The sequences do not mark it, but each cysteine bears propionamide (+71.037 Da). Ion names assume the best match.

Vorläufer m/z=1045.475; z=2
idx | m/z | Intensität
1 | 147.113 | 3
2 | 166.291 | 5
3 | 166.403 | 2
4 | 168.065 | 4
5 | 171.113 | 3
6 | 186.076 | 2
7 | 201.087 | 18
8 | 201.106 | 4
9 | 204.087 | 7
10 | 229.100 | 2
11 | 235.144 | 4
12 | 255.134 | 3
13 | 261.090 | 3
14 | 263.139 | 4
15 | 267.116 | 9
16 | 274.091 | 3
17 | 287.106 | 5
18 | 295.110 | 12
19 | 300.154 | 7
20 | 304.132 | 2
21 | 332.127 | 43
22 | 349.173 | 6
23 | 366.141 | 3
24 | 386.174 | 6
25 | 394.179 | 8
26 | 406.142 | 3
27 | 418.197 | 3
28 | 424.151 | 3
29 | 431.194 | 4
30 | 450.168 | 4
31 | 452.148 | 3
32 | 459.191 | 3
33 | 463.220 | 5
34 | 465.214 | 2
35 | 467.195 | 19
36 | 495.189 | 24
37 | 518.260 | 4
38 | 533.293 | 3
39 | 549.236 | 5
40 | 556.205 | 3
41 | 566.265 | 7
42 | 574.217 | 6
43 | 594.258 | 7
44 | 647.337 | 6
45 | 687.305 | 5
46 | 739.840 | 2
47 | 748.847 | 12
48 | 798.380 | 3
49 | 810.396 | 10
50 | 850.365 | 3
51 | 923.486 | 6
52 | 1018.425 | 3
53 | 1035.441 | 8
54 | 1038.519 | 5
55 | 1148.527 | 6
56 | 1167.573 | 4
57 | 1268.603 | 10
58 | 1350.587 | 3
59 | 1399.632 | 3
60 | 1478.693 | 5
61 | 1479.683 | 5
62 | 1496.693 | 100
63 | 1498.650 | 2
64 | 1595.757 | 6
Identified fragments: 147.11 (y1) | 349.17 (y3) | 533.29 (y5) | 647.34 (y6) | 810.40 (y7) | 923.49 (y8) | 1038.52 (y9) | 1167.57 (y10) | 1268.60 (y11) | 1399.63 (y12) | 1496.69 (y13) | 748.85 (y13²⁺) | 1595.76 (y14) | 798.38 (y14²⁺) | 201.09 (b2) | 332.13 (b3) | 495.19 (b4) | 594.26 (b5) | 1478.69 (y13-H2O) | 1479.68 (y13-NH3) | 739.84 (y13-H2O²⁺) | 304.13 (a3) | 467.20 (a4) | 566.27 (a5) | 201.11 (PM-CO internal) | 229.10 (PM internal) | 235.14 (YV-CO internal) | 261.09 (EM internal) | 263.14 (YV internal) | 267.12 (MY-CO internal) | 295.11 (MY internal) | 394.18 (MYV internal) | 406.14 (EMY-H2O internal) | 424.15 (EMY internal) | 459.19 (PMTE internal) | 574.22 (PMTED internal) | 687.31 (PMTEDI internal)
Best candidate: AEMYVPMTEDIYNAISDK
Probability correct: 99%
Other contenders: none close
PTMs: none
Molecular formula: C91H140N20O32S2
Monoisotopic mass: 2088.9384 Da
Explained intensity: 78%
Backbone bonds with an ion: 14 of 17
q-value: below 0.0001
Source protein: long-chain-fatty-acid--CoA ligase (SLC27A2, F1MQP2)
Residues: 546-563
Organism: Bos taurus
Precursor neutral mass: 2088.935 Da

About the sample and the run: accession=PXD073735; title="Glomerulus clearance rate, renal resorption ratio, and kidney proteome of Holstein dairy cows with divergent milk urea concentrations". The sample comes from Bos taurus. Experimental condition: strain: German Holstein; material: kidney cortex and medulla; medium: total mixed ration, 15% crude protein. Peptides were produced with trypsin as the protease. Instrument | Q Exactive HF.